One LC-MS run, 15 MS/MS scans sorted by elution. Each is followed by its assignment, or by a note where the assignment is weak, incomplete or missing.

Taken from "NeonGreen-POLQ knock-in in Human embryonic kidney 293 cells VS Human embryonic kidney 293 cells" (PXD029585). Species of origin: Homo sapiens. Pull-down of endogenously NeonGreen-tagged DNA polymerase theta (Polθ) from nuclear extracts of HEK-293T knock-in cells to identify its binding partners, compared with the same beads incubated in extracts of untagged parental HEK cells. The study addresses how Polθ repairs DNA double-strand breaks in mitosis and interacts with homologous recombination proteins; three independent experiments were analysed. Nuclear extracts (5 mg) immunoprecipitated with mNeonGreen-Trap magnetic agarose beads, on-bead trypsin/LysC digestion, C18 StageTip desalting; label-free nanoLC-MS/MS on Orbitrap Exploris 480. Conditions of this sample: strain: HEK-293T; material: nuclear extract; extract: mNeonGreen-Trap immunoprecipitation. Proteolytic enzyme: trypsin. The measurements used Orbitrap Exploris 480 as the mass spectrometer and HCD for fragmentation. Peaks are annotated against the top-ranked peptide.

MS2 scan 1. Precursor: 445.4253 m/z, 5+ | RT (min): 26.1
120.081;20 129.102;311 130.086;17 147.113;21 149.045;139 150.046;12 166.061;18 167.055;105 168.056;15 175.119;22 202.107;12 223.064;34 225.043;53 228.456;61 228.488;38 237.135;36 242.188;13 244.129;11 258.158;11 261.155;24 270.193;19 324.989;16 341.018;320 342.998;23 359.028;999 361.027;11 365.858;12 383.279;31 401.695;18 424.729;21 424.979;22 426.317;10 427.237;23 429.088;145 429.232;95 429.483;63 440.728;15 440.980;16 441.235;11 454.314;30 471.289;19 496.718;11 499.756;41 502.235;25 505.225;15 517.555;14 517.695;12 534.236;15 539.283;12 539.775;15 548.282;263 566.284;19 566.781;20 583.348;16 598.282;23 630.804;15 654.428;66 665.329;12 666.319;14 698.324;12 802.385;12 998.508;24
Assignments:
* 147.113 = y1 +K
* 261.155 = y2 +N
* 471.289 = y4 +PI
* 505.225 = b8^2+
* 129.102 = y1-H2O
* 130.086 = y1-NH3
* 244.129 = y2-NH3
* 496.718 = b8-NH3^2+
* 120.081 = imm. F
Sequence: KHFEEHNSMNELKQPINK
Confidence: about even
Alternatives: none close

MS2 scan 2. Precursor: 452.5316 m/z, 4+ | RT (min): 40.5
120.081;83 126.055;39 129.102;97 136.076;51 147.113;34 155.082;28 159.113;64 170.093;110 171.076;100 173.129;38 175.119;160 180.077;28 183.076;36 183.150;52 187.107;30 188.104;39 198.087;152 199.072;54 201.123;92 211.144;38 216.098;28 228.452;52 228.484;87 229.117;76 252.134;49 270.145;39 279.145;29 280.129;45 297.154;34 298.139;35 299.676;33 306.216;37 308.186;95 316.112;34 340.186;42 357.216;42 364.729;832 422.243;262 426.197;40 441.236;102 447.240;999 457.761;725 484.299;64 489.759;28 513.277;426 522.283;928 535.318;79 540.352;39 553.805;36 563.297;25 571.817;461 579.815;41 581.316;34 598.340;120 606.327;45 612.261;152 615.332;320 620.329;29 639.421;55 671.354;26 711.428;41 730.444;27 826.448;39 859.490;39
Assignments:
* 147.113 = y1 +K
* 730.444 = y6
* 859.490 = y7 +E
* 535.318 = y9^2+ +PL
* 357.216 = y9^3+
* 129.102 = b2^2+ +KK
* 540.352 = b5 +PSV
* 639.421 = b6 +V
Sequence: KKPSVVVPLEVIKENK
Confidence: highly likely
Alternatives: none close
PTMs: none
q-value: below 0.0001
Organism: Homo sapiens

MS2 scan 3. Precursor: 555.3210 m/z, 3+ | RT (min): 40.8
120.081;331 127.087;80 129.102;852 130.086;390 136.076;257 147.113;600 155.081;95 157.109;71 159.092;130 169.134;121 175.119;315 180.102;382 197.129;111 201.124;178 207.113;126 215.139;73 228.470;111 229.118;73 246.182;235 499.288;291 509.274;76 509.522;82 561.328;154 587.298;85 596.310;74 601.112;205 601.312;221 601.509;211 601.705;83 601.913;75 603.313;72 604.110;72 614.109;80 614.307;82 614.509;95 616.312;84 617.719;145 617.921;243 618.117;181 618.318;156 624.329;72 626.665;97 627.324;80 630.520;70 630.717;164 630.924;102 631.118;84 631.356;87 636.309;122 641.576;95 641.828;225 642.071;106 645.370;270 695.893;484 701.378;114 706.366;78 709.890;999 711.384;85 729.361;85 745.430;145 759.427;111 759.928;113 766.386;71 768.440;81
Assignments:
* 147.113 = y1 +K
* 246.182 = y2 +V
* 561.328 = b9^2+
* 645.370 = b11^2+ +PA
* 709.890 = b12^2+ +E
* 759.427 = b13^2+ +V
* 129.102 = y1-H2O
* 130.086 = y1-NH3
* 745.430 = y13-H2O^2+
* 175.119 = b3-H2O^2+
* 701.378 = b12-NH3^2+
* 759.928 = b13^2+ iso1
Sequence: RPLQEDRLLPAEVK
Confidence: highly likely
Alternatives: none close
PTMs: none
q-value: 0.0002
Organism: Homo sapiens

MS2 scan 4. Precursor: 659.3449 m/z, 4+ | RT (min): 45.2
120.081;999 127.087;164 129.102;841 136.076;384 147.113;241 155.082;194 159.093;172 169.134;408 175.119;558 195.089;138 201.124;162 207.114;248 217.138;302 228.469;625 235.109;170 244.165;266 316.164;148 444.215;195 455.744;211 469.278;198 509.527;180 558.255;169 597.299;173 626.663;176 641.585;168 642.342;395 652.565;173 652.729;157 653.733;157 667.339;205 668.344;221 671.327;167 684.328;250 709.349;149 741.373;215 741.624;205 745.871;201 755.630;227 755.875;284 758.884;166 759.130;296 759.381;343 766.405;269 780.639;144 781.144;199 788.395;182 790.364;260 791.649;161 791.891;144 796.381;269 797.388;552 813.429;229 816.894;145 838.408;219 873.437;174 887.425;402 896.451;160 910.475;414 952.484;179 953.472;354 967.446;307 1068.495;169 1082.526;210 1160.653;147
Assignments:
* 147.113 = y1 +K
* 766.405 = y8
* 1160.653 = y12
* 558.255 = b5
* 671.327 = b6 +I
* 129.102 = y1-H2O
Sequence: KNEADISSSANTQKPALLSSTLSSGK
Confidence: about even
Alternatives: none close

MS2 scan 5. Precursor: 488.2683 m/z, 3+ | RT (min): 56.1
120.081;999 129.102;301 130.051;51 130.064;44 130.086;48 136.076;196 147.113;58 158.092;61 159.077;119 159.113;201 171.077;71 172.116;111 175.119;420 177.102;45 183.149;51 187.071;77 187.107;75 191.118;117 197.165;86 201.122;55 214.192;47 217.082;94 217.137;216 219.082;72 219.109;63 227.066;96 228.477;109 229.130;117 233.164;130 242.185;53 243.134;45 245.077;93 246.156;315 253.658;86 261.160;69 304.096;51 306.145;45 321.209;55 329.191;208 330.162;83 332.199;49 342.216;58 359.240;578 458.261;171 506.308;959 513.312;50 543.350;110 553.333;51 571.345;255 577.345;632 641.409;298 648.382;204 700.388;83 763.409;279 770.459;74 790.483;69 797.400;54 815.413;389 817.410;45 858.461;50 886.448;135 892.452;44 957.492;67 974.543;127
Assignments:
* 175.119 = y1 +R
* 246.156 = y2 +A
* 359.240 = y3 +L
* 506.308 = y4 +F
* 253.658 = y4^2+
* 577.345 = y5 +A
* 648.382 = y6 +A
* 763.409 = y7 +D
* 892.452 = y8 +E
* 242.185 = b2 +KI
* 458.261 = b4 +SE
* 571.345 = b5 +I
* 700.388 = b6 +E
* 815.413 = b7 +D
* 886.448 = b8 +A
* 957.492 = b9 +A
* 158.092 = y1-NH3
* 229.130 = y2-NH3
* 342.216 = y3-NH3
* 553.333 = b5-H2O
* 797.400 = b7-H2O
* 214.192 = a2
* 543.350 = a5
* 858.461 = a8
* 159.077 = internal-DA-CO
* 187.071 = internal-DA
* 201.122 = internal-IS
* 217.082 = internal-SE
* 227.066 = internal-ED-H2O
* 233.164 = internal-FL-CO
* 243.134 = internal-EI
* 245.077 = internal-ED
* 261.160 = internal-FL
* 332.199 = internal-AFL
* 120.081 = imm. F
Sequence: KISEIEDAAFLAR
Confidence: almost certain
Alternatives: none close
PTMs: none
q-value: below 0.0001
Organism: Homo sapiens

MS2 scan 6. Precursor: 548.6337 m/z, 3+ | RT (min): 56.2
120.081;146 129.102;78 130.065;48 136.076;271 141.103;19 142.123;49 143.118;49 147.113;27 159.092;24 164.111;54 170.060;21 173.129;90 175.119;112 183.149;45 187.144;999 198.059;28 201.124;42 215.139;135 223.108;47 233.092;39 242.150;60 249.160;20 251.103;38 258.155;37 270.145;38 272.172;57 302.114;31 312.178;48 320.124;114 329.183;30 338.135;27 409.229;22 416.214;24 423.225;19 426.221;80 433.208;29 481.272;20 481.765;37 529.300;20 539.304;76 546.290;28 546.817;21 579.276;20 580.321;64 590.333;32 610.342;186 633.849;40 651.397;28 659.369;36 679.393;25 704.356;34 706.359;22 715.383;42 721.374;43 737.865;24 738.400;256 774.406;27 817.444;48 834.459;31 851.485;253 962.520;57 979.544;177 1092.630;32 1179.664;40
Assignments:
* 175.119 = y1 +R
* 312.178 = y2 +H
* 426.221 = y3 +N
* 539.304 = y4 +L
* 610.342 = y5 +A
* 738.400 = y6 +Q
* 851.485 = y7 +L
* 979.544 = y8 +Q
* 1092.630 = y9 +L
* 546.817 = y9^2+
* 1179.664 = y10 +S
* 590.333 = y10^2+
* 633.849 = y11^2+ +S
* 715.383 = y12^2+ +Y
* 215.139 = b2 +TI
* 721.374 = y6-NH3
* 834.459 = y7-NH3
* 962.520 = y8-NH3
* 481.765 = y8-NH3^2+
* 187.144 = a2
* 173.129 = internal-SL-CO
* 201.124 = internal-SL
* 223.108 = internal-YS-CO
* 233.092 = internal-YS-H2O
* 242.150 = internal-LQ
* 251.103 = internal-YS
* 320.124 = internal-YSS-H2O
* 329.183 = internal-SLQ
* 338.135 = internal-YSS
* 416.214 = internal-SSLQ
* 136.076 = imm. Y
Sequence: TIYSSLQLQALNHR
Confidence: almost certain
Alternatives: none close
PTMs: none
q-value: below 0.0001
Organism: Homo sapiens

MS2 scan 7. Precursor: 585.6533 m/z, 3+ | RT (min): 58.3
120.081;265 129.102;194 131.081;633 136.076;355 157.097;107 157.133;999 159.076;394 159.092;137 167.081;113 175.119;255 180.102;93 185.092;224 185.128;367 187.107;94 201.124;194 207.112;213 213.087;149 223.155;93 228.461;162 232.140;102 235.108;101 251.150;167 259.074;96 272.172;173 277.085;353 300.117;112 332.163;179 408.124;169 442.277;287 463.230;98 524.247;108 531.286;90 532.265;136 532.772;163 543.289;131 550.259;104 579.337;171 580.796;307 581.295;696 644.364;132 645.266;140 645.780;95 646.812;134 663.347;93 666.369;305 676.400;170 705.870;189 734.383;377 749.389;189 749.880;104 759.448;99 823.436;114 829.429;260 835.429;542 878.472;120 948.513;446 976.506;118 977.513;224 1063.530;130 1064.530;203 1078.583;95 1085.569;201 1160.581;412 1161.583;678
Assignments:
* 175.119 = y1 +R
* 531.286 = y4 +NIE
* 644.364 = y5 +L
* 878.472 = y7 +YA
* 1078.583 = y9 +TV
* 201.124 = a2
* 136.076 = imm. Y
Sequence: EVIPTHTVYALNIER
Confidence: highly likely
Alternatives: none close
PTMs: none
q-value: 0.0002
Organism: Homo sapiens
Further peaks fit a co-eluting peptide: SAVSPDLHITPIYEGR/3 at m/z 585.64, with b2 159.076, y2 232.140, y4 524.247, y6 734.383, y7 835.429, y8 948.513, y9 1085.569

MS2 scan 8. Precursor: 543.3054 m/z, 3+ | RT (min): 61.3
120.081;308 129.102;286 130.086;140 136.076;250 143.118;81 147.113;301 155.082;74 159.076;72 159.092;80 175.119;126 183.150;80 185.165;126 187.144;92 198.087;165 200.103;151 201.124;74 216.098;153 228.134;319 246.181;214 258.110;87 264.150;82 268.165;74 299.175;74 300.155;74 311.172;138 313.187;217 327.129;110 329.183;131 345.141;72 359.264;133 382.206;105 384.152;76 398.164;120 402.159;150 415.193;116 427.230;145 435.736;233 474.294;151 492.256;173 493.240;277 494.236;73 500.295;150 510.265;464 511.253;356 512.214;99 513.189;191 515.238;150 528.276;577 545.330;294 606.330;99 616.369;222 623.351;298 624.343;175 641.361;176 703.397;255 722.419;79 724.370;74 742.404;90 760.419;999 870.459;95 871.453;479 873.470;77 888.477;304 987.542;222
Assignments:
* 147.113 = y1 +K
* 246.181 = y2 +V
* 359.264 = y3 +I
* 474.294 = y4 +D
* 545.330 = y5 +A
* 616.369 = y6 +A
* 703.397 = y7 +S
* 760.419 = y8 +G
* 888.477 = y9 +Q
* 987.542 = y10 +V
* 200.103 = b2 +QA
* 313.187 = b3 +I
* 427.230 = b4 +N
* 528.276 = b5 +T
* 641.361 = b6 +I
* 129.102 = y1-H2O
* 130.086 = y1-NH3
* 742.404 = y8-H2O
* 870.459 = y9-H2O
* 871.453 = y9-NH3
* 435.736 = y9-H2O^2+
* 510.265 = b5-H2O
* 511.253 = b5-NH3
* 623.351 = b6-H2O
* 722.419 = b7-H2O
* 159.076 = internal-SA
* 198.087 = internal-NT-H2O
* 216.098 = internal-NT
* 228.134 = internal-IN
* 258.110 = internal-AAD
* 300.155 = internal-ADI
* 311.172 = internal-INT-H2O
* 329.183 = internal-INT
* 345.141 = internal-SAAD
Sequence: QAINTIVQGSAADIVK
Confidence: almost certain
Alternatives: none close
PTMs: none
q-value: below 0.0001
Organism: Homo sapiens

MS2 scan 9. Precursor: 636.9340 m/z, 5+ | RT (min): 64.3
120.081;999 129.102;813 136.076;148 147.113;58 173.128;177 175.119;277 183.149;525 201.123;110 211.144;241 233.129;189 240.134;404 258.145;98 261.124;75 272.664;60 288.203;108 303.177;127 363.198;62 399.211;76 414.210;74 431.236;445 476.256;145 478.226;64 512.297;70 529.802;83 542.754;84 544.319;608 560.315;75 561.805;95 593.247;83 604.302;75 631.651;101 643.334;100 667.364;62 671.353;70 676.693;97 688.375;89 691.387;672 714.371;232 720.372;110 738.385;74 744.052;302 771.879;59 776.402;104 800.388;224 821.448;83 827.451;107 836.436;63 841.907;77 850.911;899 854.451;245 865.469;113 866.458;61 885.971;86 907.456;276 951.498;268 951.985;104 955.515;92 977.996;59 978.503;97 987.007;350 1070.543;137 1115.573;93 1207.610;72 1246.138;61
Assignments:
* 175.119 = y1 +R
* 303.177 = y2 +Q
* 431.236 = y3 +Q
* 544.319 = y4 +L
* 272.664 = y4^2+
* 691.387 = y5 +F
* 854.451 = y6 +Y
* 951.498 = y7 +P
* 476.256 = y7^2+
* 258.145 = b2 +KE
* 865.469 = b7
* 561.805 = b10^2+ +SGI
* 676.693 = b18^3+
* 720.372 = b19^3+ +M
* 1115.573 = b20^2+ +A
* 744.052 = b20^3+
* 776.402 = b21^3+ +P
* 414.210 = y3-NH3
* 240.134 = b2-H2O
* 183.149 = internal-IP-CO
* 211.144 = internal-IP
* 233.129 = internal-PY-CO
* 261.124 = internal-PY
* 120.081 = imm. F
* 136.076 = imm. Y
Sequence: KEPAWRPSGIPEKDLHSVMAPYFLQQR
Confidence: highly likely
Alternatives: none close
PTMs: none
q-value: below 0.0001
Organism: Homo sapiens

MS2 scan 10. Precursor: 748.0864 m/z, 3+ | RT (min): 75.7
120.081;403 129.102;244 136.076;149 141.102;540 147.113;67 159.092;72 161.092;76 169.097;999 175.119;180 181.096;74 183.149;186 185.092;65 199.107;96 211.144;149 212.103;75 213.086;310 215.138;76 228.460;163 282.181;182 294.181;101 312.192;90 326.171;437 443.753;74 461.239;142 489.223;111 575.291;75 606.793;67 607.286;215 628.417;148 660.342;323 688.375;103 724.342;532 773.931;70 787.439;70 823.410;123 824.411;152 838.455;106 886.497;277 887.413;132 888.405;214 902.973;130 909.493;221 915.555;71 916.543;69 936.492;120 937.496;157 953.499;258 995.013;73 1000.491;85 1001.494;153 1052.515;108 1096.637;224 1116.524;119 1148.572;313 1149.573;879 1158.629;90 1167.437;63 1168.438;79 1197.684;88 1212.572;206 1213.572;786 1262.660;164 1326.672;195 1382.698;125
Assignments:
* 175.119 = y1 +R
* 886.497 = y8
* 443.753 = y8^2+
* 1096.637 = y10 +PL
* 1197.684 = y11 +T
* 909.493 = y17^2+
* 211.144 = b2 +LP
* 312.192 = b3 +T
* 294.181 = b3-H2O
* 183.149 = a2
Sequence: LPTLPGISHETPLPESALTLR
Confidence: highly likely
Alternatives: none close
PTMs: none
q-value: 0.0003
Organism: Homo sapiens
Further peaks fit a co-eluting peptide: APLPDLYPFGTM[Oxidation]R/2 at m/z 747.38, with b2 169.097, b3 282.181, y6 724.342, y7 887.413, y8 1000.491, y10 1212.572

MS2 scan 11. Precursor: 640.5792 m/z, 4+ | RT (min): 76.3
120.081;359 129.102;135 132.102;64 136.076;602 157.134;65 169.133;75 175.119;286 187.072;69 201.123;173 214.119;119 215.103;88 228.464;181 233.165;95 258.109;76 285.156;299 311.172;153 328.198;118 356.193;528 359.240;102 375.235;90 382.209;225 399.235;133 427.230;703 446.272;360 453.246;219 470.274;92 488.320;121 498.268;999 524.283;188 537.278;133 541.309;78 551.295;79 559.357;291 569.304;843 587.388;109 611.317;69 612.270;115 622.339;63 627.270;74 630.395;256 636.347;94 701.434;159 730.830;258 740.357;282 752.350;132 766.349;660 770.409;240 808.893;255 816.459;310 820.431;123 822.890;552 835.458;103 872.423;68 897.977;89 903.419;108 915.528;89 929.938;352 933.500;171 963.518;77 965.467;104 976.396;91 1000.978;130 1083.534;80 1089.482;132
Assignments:
* 175.119 = y1 +R
* 359.240 = y3 +AL
* 446.272 = y4 +S
* 559.357 = y5 +L
* 630.395 = y6 +A
* 701.434 = y7 +A
* 816.459 = y8 +D
* 915.528 = y9 +V
* 612.270 = b5
* 730.830 = b13^2+
* 766.349 = b14^2+ +A
* 822.890 = b15^2+ +I
* 872.423 = b16^2+ +V
* 929.938 = b17^2+ +D
* 965.467 = b18^2+ +A
* 1000.978 = b19^2+ +A
* 258.109 = internal-GEA
* 136.076 = imm. Y
Sequence: NRPEDYQGGRTGEAIVDAALSALR
Confidence: highly likely
Alternatives: none close
PTMs: none
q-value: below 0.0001
Organism: Homo sapiens

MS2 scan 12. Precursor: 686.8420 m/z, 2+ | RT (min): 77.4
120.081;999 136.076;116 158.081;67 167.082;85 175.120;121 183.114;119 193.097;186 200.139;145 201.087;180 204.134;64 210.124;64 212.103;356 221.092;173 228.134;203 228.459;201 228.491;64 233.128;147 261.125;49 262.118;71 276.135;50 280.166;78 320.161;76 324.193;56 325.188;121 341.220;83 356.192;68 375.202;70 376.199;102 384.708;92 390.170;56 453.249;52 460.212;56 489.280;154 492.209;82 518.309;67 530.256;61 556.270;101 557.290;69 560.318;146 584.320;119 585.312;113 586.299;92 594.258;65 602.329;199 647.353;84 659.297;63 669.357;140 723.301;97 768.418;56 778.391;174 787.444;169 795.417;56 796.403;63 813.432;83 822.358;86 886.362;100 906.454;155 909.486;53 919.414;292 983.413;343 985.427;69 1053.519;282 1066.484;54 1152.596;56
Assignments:
* 175.120 = y1 +R
* 518.309 = y4 +MIV
* 647.353 = y5 +E
* 778.391 = y6 +M
* 906.454 = y7 +Q
* 1053.519 = y8 +F
* 1152.596 = y9 +V
* 221.092 = b2 +GY
* 320.161 = b3 +V
* 193.097 = a2
* 375.202 = internal-VFQ
* 120.081 = imm. F
* 136.076 = imm. Y
Sequence: GYVFQMEMIVR
Confidence: almost certain
Alternatives: none close
PTMs: none
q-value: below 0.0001
Organism: Homo sapiens

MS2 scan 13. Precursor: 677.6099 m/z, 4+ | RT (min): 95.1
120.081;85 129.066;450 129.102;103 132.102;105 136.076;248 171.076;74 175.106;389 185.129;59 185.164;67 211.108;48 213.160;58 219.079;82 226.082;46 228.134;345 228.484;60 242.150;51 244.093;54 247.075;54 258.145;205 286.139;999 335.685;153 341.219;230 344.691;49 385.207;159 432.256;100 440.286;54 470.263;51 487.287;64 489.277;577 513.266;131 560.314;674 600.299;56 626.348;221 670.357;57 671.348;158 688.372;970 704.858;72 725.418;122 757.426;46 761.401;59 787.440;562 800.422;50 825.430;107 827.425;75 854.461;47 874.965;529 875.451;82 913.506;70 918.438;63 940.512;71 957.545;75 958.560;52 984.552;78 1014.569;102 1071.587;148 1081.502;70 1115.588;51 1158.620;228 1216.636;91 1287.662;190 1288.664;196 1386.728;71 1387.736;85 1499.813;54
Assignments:
* 487.287 = y4
* 800.422 = y7 +QNA
* 913.506 = y8 +I
* 984.552 = y9 +A
* 1115.588 = y10 +M
* 1216.636 = y11 +T
* 757.426 = y14^2+ +ALI
* 626.348 = y17^3+ +SYI
* 247.075 = b2 +DM
* 918.438 = b8
* 1081.502 = b9 +Y
* 129.102 = y1-H2O
* 470.263 = y4-NH3
* 219.079 = a2
* 136.076 = imm. Y
Sequence: DMVKPPYSYIALITMAIQNAPDKK
Confidence: highly likely
Alternatives: none close
PTMs: none
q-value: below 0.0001
Organism: Homo sapiens

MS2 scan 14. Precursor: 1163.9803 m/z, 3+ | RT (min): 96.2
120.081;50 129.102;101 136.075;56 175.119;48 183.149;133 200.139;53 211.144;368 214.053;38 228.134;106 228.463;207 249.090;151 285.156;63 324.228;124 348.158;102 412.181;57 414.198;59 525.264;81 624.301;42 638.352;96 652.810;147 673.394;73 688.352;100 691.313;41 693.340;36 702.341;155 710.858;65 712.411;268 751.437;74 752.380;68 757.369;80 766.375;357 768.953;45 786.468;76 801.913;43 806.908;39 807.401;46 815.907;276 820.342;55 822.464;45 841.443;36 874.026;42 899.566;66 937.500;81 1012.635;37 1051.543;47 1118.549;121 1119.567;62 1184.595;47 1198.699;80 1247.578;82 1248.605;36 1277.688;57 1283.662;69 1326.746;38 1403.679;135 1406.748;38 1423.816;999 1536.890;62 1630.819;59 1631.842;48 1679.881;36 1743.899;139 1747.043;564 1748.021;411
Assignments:
* 673.394 = y6
* 786.468 = y7 +I
* 899.566 = y8 +I
* 1012.635 = y9 +I
* 1198.699 = y11 +GE
* 1326.746 = y13 +GA
* 1423.816 = y14 +P
* 712.411 = y14^2+
* 1536.890 = y15 +I
* 768.953 = y15^2+
* 1747.043 = y17 +PL
* 874.026 = y17^2+
* 249.090 = b2 +TM[Oxidation]
* 348.158 = b3 +V
* 691.313 = b6 +SQQ
* 820.342 = b7 +E
* 1118.549 = b10 +KGI
* 1247.578 = b11 +E
* 624.301 = b11^2+
* 652.810 = b12^2+ +G
* 1403.679 = b13 +V
* 702.341 = b13^2+
* 766.375 = b14^2+ +Q
* 1630.819 = b15 +V
* 815.907 = b15^2+
* 1743.899 = b16 +I
* 129.102 = y1-H2O
* 693.340 = b13-H2O^2+
* 757.369 = b14-H2O^2+
* 806.908 = b15-H2O^2+
* 807.401 = b15-NH3^2+
* 183.149 = internal-IP-CO
* 200.139 = internal-VQ-CO
* 211.144 = internal-IP
* 228.134 = internal-VQ
* 285.156 = internal-GVQ
* 324.228 = internal-IPL
* 412.181 = internal-PGAGE
* 414.198 = internal-EGVQ
* 525.264 = internal-PGAGEI
Sequence: TM[Oxidation]VSQQEKGIEGVQVIPLIPGAGEIIIADNIIK
Confidence: almost certain
Alternatives: none close
PTMs: oxidation on M2
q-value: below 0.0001
Organism: Homo sapiens

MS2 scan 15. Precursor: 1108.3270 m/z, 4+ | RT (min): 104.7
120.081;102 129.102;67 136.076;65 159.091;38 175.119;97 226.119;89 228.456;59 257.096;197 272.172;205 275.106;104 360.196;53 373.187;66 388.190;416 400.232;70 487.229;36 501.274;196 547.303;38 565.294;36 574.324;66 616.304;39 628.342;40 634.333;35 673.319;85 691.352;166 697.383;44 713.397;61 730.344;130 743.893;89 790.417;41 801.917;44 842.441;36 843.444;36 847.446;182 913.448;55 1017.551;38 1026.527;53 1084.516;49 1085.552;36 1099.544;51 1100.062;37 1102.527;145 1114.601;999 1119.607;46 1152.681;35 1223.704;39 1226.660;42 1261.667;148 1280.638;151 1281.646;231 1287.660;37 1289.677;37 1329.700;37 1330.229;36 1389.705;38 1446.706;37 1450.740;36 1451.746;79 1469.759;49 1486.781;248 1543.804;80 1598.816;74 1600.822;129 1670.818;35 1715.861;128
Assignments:
* 175.119 = y1 +R
* 713.397 = y7
* 842.441 = y8 +E
* 1469.759 = y13
* 1329.700 = y23^2+
* 1451.746 = y25^2+ +MI
* 1017.551 = y18-NH3^2+
* 275.106 = b2-NH3
* 1085.552 = b10-NH3
* 120.081 = imm. F
* 136.076 = imm. Y
* 843.444 = y8 iso1
Sequence: QYSLLQAANLLTPDMITEFETLQQLVQEEKIEPGAEALR
Confidence: about even
Alternatives: none close